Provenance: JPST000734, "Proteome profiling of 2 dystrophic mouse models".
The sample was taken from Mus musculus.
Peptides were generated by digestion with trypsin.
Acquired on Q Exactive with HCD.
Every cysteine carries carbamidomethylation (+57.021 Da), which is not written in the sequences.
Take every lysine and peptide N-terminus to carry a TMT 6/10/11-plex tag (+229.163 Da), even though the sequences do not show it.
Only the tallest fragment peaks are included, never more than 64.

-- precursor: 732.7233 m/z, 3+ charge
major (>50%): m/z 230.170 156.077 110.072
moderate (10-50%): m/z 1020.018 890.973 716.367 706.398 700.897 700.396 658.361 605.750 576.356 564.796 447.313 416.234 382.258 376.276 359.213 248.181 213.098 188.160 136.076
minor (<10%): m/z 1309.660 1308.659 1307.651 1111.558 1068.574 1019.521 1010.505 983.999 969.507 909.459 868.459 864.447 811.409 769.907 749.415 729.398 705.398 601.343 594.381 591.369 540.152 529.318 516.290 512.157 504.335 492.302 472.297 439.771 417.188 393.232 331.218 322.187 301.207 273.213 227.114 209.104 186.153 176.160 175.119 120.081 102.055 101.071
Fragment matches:
* 376.276 = y1
* 447.313 = y2
* 576.356 = y3
* 705.398 = y4
* 868.459 = y5
* 969.507 = y6
* 1068.574 = y7
* 769.907 = y11++
* 890.973 = y13++
* 301.207 = b1
* 416.234 = b2
* 529.318 = b3
* 658.361 = b4
* 729.398 = b5
* 564.796 = b8++
* 1111.558 = b8-NH3
* 273.213 = a1
* 101.071 = imm Q
* 102.055 = imm E
* 136.076 = imm Y
* 230.170 = whole tag
ID: ADLEAQRDVTYEEAK, 99%
Calculated monoisotopic mass: 2195.1476 Da
Mass error: +0.2 ppm
Taxon: Mus musculus
Order taken from the database: Q6-D8